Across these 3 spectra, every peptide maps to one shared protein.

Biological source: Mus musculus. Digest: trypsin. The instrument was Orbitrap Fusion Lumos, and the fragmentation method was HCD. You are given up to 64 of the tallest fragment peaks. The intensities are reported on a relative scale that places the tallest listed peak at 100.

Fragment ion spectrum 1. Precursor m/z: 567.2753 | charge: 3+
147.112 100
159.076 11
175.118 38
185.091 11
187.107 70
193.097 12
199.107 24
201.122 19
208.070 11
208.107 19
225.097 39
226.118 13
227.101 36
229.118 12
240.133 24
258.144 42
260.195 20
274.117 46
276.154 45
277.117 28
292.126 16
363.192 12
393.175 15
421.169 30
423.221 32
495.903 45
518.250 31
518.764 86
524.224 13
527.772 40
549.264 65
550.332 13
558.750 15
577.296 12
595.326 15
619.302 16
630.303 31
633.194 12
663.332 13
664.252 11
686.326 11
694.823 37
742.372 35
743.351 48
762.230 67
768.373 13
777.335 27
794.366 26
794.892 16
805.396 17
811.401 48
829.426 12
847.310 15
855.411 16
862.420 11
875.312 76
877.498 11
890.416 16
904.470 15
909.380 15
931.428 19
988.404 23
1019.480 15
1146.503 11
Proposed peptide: DVPELSQHMQESTAK - 90%
Fragment annotation: y1+ at 147.112, a2+ at 187.107, y2-NH3+ at 201.122, y13+++ at 495.903, y5-NH3+ at 518.250, y11++ at 630.303, y6+ at 663.332, y12++ at 694.823, y13++ at 743.351, b14++ at 777.335, y7+ at 794.366, y8+ at 931.428, y10+ at 1146.503

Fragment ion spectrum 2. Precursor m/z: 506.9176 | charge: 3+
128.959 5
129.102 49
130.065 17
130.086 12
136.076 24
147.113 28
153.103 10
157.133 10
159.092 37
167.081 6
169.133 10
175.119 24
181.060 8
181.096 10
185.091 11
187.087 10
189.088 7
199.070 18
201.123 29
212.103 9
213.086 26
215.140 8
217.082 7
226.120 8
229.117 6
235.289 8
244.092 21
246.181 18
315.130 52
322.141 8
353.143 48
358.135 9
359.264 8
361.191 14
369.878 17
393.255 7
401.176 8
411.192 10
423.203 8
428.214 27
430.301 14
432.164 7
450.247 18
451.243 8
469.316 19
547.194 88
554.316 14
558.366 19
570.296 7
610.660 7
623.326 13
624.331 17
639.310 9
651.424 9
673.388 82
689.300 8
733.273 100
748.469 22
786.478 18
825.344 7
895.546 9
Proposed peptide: DRC(+57.02)DWIDQAIVK - 99%
Fragment annotation: y1-H2O+ at 129.102, y1-NH3+ at 130.086, y1+ at 147.113, imm. W at 159.092, y2+ at 246.181, internal DQA at 315.130, b5-H2O++ at 358.135, y3+ at 359.264, internal IDQA at 428.214, y4+ at 430.301, b3+ at 432.164, b4+ at 547.194, y5+ at 558.366, y6+ at 673.388, b5+ at 733.273, y7+ at 786.478

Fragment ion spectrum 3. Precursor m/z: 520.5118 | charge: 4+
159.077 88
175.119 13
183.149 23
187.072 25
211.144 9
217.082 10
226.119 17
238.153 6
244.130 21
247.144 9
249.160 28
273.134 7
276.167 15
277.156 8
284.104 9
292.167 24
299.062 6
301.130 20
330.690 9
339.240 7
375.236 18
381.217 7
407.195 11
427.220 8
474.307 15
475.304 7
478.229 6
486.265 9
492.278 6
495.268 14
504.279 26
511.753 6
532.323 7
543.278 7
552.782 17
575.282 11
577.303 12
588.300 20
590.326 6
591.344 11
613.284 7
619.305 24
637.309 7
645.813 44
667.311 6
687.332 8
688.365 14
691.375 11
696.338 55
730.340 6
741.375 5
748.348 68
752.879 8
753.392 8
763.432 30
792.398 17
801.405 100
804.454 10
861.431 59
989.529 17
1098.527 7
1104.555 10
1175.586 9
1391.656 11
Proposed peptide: DAYKPITDADKIEDEVTR - 99%
Fragment annotation: a2+ at 159.077, y1+ at 175.119, internal PI-CO at 183.149, b2+ at 187.072, internal PI at 211.144, internal TD at 217.082, y4-NH3++ at 244.130, y2+ at 276.167, internal YK at 292.167, internal KPI at 339.240, y3+ at 375.236, internal PITD at 427.220, b4+ at 478.229, y4-H2O+ at 486.265, y8++ at 495.268, y4+ at 504.279, y9++ at 552.782, b5+ at 575.282, y15+++ at 577.303, y10++ at 588.300, internal PITDAD at 613.284, y5+ at 619.305, y11++ at 645.813, y12-H2O++ at 687.332, b6+ at 688.365, y12++ at 696.338, y6-H2O+ at 730.340, y6+ at 748.348, y13++ at 752.879, y14-H2O++ at 792.398, y14++ at 801.405, y7+ at 861.431, y8+ at 989.529, y9+ at 1104.555, y10+ at 1175.586, y12+ at 1391.656

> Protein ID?
Dystonin (Dst, Q91ZU6).